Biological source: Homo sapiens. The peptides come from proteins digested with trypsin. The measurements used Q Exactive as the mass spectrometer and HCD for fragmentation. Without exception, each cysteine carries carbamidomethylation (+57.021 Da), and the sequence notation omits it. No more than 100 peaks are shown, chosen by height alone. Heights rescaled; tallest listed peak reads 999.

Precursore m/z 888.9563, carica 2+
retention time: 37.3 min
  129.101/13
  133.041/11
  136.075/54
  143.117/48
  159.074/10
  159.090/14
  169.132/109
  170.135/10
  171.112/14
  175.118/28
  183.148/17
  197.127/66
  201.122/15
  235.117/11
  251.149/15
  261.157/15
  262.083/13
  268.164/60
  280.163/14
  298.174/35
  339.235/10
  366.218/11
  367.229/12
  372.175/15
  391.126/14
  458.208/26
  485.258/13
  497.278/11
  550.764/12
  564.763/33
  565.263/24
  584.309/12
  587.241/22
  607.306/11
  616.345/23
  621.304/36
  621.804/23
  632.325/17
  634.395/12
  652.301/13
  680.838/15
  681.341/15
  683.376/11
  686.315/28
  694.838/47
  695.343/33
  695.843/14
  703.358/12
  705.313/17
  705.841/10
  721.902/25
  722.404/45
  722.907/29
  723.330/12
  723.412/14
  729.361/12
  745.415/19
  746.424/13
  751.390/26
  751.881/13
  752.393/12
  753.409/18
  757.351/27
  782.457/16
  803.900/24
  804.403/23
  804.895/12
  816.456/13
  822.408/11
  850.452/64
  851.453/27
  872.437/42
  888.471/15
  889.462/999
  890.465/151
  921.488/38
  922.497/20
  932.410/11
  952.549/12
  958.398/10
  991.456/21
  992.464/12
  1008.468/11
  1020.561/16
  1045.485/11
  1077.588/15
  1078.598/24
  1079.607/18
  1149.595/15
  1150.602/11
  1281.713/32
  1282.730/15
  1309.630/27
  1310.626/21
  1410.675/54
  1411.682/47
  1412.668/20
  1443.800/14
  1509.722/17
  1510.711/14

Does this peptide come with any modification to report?
No modification to report.

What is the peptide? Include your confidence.
GLPVTCEVAPHHLFLS (99%)

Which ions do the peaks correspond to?
850.452 = y7, 268.164 = b3, 1410.675 = y12, 143.117 = a2, 1411.682 = y12 isotope, 921.488 = y8, 298.174 = PVT internal, 686.315 = PVTCEV internal, 757.351 = b7, 1309.630 = y11, 851.453 = y7 isotope, 803.900 = y14^2+, 616.345 = y5, 804.403 = y14^2+ isotope, 587.241 = PVTCE internal, 1310.626 = y11 isotope, 922.497 = y8 isotope, 745.415 = PHHLFL internal, 632.325 = PHHLF internal, 1020.561 = y9, 1149.595 = y10, 372.175 = PHH internal, 201.122 = y2-H2O, 171.112 = b2, 280.163 = PVT-H2O internal, 391.126 = TCE internal, 746.424 = PHHLFL internal isotope, 485.258 = PHHL internal, 729.361 = a7, 367.229 = b4, 133.041 = Imm-C(cam), 1150.602 = y10 isotope, 705.841 = y12^2+, 339.235 = a4

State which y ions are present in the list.
y5, y7, y8, y9, y10, y11, y12 and y14.